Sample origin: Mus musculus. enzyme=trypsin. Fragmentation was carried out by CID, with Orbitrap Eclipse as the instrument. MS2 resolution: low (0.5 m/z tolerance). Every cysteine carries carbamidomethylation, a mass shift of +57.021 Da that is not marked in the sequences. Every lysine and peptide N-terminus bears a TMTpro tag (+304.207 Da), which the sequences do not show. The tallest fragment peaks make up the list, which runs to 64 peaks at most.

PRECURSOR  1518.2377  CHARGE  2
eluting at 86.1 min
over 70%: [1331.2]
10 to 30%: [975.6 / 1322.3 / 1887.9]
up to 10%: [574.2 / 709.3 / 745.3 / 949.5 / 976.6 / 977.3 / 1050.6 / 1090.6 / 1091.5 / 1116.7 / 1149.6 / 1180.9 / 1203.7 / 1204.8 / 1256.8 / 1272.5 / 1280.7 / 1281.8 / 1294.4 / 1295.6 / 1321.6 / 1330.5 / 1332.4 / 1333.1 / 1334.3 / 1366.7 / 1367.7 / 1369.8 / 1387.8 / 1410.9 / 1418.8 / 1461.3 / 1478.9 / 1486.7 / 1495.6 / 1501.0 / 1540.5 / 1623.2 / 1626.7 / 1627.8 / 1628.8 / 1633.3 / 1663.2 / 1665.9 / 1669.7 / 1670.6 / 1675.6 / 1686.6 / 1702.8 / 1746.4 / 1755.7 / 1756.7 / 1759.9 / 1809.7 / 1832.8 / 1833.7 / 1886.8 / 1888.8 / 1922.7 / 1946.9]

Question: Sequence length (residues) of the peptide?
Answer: It contains 23 residues.

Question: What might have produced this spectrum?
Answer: APPTYDTVMEMEYLDMVLNETLR
Conf.: almost certain

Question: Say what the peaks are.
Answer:
949.5,b6
975.6,y8
976.6,y8 13C
1090.6,y9
1091.5,y9 13C
1149.6,b8
1203.7,y10
1204.8,y10 13C
1280.7,b9
1281.8,b9 13C
1321.6,y22-H2O++
1366.7,y11
1367.7,y11 13C
1495.6,y12
1669.7,b12
1670.6,b12 13C
1755.7,y14
1756.7,y14 13C
1832.8,b13
1833.7,b13 13C
1886.8,y15

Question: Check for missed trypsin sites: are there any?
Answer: No missed sites.

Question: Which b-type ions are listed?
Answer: b6, b8, b9, b12 and b13.